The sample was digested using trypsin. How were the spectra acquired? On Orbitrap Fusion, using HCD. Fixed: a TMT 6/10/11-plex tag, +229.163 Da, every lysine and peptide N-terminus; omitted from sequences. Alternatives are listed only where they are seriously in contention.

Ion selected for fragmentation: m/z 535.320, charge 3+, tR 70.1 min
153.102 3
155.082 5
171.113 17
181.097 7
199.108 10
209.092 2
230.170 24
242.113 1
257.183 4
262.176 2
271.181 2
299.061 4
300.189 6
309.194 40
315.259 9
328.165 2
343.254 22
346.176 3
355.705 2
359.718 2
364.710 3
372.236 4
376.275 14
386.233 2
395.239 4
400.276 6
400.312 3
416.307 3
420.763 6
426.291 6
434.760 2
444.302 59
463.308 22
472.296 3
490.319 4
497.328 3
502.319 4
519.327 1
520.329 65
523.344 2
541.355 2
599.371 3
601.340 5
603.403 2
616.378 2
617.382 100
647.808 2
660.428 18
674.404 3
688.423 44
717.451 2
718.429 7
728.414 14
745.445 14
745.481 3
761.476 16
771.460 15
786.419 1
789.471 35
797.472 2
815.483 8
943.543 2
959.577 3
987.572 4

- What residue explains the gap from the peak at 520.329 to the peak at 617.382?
  The step is 97.053; proline (P) has residue mass 97.053 and matches it.

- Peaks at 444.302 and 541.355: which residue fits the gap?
  A residue mass of 97.053, that of proline (P), matches the observed gap of 97.053.

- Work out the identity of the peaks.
  617.382 [y4]; 520.329 [y3]; 444.302 [b2]; 688.423 [b4]; 309.194 [y4++]; 789.471 [b5]; 230.170 [cleaved tag]; 463.308 [y2]; 343.254 [b1]; 660.428 [a4]; 171.113 [internal TP-CO]; 761.476 [a5]; 771.460 [b5-H2O]; 376.275 [y1]; 199.108 [internal TP]; 315.259 [a1]; 815.483 [y6]; 181.097 [internal TP-H2O]; 718.429 [y5]; 300.189 [y4-H2O++]; 426.291 [b2-H2O]; 155.082 [internal PG]; 987.572 [b7]; 502.319 [y3-H2O]; 416.307 [a2]; 959.577 [a7]; 599.371 [y4-H2O]; 346.176 [internal TPF]; 328.165 [internal TPF-H2O]; 523.344 [b3-H2O]; 359.718 [y5++]; 797.472 [y6-H2O]; 541.355 [b3]; 242.113 [internal PGS]

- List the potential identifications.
  1. ITPFTPTPGSK (0.99)

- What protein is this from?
  Iron-sulfur clusters transporter ABCB7, mitochondrial (ABCB7, Q9W0C5), residues 60 to 70 (shared; other genes: 2).

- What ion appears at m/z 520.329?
  It is y3 at m/z 520.329: the last 3 residues (GSK), charge 1+.

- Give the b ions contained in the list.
  b1, b2, b3, b4, b5 and b7.